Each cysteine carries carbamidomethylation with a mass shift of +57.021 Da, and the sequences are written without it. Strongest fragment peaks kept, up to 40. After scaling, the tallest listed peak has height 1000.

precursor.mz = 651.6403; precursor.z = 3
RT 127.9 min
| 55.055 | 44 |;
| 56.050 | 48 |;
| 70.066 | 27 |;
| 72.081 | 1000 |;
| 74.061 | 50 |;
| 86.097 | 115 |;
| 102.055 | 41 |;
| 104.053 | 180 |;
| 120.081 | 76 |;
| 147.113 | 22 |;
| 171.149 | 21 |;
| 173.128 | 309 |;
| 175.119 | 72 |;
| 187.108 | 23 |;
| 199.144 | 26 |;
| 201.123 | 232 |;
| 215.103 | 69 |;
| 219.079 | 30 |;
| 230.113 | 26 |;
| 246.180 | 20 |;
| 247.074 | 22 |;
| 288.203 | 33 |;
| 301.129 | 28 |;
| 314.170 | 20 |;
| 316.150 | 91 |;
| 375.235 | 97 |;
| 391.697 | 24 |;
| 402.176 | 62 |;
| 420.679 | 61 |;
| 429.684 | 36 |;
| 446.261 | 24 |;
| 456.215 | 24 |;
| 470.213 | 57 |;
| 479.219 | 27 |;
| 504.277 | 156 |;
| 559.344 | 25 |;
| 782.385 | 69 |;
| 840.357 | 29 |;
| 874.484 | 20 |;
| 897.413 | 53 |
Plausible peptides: {"YHTPEETVVDMFESLR": 0.99}
Mods: none
Intensity explained: 90%
Bond coverage: 10 of 15
What each peak is:
y1	175.119
y2	288.203
y3	375.235
y4	504.277
y6	782.385
y6++	391.697
y7	897.413
b2	301.129
b3	402.176
b7++	429.684
b8++	479.219
b7-H2O	840.357
b7-H2O++	420.679
b8-H2O++	470.213
int VV-CO	171.149
int TV-CO	173.128
int VD-CO	187.108
int VV	199.144
int TV	201.123
int VD	215.103
int DM-CO	219.079
int DM	247.074
int VVD	314.170
Imm-P	70.066
Imm-V	72.081
Imm-T	74.061
Imm-L/I	86.097
Imm-E	102.055
Imm-M	104.053
Imm-F	120.081

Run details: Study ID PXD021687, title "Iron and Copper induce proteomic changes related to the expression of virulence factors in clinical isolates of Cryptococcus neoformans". Organism: Cryptococcus neoformans VNI. Sample details: strain: clinical isolate 2807 (VNI); material: cytoplasmic protein extract of yeast cells; medium: minimal medium. Proteolysis was carried out with trypsin. Acquisition instrument: Q Exactive HF.